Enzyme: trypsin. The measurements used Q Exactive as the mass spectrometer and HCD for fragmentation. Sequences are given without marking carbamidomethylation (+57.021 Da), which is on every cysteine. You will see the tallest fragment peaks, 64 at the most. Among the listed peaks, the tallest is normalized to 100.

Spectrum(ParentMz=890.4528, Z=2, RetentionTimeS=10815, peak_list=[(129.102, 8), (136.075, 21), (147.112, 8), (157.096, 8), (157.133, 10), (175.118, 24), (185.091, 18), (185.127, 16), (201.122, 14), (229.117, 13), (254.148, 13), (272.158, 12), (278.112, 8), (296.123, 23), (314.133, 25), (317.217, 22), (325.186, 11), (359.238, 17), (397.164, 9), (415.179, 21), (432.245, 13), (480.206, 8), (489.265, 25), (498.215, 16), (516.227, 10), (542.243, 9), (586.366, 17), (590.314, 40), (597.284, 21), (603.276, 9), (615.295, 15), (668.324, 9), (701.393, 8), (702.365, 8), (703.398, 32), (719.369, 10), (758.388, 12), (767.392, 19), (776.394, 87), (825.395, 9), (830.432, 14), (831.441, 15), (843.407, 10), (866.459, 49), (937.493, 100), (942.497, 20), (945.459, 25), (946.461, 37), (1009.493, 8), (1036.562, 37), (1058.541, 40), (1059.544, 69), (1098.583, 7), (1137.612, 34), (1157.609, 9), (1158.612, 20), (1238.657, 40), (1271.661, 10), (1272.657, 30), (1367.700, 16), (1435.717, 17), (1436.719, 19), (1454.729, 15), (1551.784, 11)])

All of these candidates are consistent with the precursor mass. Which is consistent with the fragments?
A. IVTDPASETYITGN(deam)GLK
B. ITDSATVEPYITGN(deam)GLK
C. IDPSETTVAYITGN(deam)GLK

Answer C: IDPSETTVAYITGN(deam)GLK. Totals of matched b and y ions: 7 for A, 7 for B and 18 for C.

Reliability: 99%
Ion assignments:
y9+ 937.493
y15++ 776.394
y8+ 866.459
y12+ 1238.657
y6+ 590.314
y10+ 1036.562
y11+ 1137.612
y7+ 703.398
y5+ 489.265
int(PSE) 314.133
int(PSE-H2O) 296.123
y3+ 317.217
Imm-Y 136.075
int(PSET) 415.179
y14-H2O+ 1436.719
y15-H2O++ 767.392
int(PS) 185.091
y13+ 1367.700
int(PSETTV) 615.295
y14+ 1454.729
a2+ 201.122
b2+ 229.117
y4+ 432.245
int(TVA-H2O) 254.148
int(TVA) 272.158
y15+ 1551.784
int(PSETT) 516.227
b8+ 843.407
b8-H2O+ 825.395
b5+ 542.243
int(PS-CO) 157.096
y1+ 147.112
y1-H2O+ 129.102